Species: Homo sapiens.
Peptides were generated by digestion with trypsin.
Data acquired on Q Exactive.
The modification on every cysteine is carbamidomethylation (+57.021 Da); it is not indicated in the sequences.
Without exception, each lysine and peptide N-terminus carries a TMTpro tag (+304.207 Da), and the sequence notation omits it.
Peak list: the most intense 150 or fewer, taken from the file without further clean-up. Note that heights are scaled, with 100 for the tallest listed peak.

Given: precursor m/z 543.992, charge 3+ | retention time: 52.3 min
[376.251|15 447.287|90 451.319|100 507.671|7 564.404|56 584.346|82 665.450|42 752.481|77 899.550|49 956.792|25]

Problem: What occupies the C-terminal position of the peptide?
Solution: Lysine, symbol K.

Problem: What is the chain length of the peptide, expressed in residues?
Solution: 9 residues long.

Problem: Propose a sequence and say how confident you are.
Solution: AAHFFSTLK (99%)

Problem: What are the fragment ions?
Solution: 451.319 (y1), 447.287 (b2), 584.346 (b3), 752.481 (y4), 564.404 (y2), 899.550 (y5), 665.450 (y3), 376.251 (b1)

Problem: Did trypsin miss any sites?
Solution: The peptide contains none.